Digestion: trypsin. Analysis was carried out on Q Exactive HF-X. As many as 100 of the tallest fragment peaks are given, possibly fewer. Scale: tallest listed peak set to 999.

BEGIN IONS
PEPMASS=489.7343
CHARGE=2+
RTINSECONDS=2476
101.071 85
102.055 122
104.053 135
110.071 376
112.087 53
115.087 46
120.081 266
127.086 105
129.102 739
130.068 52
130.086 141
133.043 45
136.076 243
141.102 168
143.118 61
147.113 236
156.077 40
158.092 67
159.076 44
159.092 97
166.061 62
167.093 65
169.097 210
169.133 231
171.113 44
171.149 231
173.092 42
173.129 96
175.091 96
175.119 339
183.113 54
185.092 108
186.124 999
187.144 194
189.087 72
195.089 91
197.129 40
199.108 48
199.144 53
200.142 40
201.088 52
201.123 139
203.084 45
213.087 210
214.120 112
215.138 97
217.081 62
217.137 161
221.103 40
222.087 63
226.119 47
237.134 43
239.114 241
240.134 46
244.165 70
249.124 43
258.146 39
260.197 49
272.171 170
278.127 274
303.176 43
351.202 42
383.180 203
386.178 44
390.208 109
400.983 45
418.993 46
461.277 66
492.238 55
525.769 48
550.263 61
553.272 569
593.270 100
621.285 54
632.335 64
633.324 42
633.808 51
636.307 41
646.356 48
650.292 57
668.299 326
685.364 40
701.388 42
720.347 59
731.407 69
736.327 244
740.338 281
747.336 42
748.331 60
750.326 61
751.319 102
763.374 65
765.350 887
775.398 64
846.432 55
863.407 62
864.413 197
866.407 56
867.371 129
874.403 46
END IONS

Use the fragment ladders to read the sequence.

The precursor appears at m/z 489.7343 with charge 2+; its neutral mass is 977.454 Da.

We read the y series from the C-terminus, starting from water plus a proton (19.018):
y1 175.119: +156.101 = R
y(n) 303.176: +128.057 = possibly Q, or A + G
y(n) 390.208: +87.032 = S
y(n) 553.272: +163.064 = Y
y(n) 668.299: +115.027 = D
y(n) 765.350: +97.051 = P
y(n) 864.413: +99.063 = V
Last y ion to MH+: 114.05 = N

b ladder, read from the N-terminal end, beginning with a proton (1.007):
b2 214.120: +213.113 = possibly G + R, or N + V
b(n) 747.336: +533.216 = an unassigned stretch
Last b ion to whole peptide (MH+, less water): 213.11 = possibly G + R, or N + V

b 747.336 plus y 303.176 differs from the neutral mass plus two protons by 71.04 = A
b 747.336 plus y 175.119 differs from the neutral mass plus two protons by 57.01 = G

The peptide in the match is NVPDYSAGR, at 977.457 Da by calculation.

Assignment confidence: 0.99
Peak assignments: 112.087 imm(R-NH3), 136.076 imm(Y), 158.092 y1-NH3, 175.119 y1, 186.124 a2, 214.120 b2, 303.176 y3, 383.180 y7(2+), 390.208 y4, 553.272 y5, 650.292 y6-H2O, 668.299 y6, 747.336 b7, 748.331 y7-NH3, 765.350 y7, 864.413 y8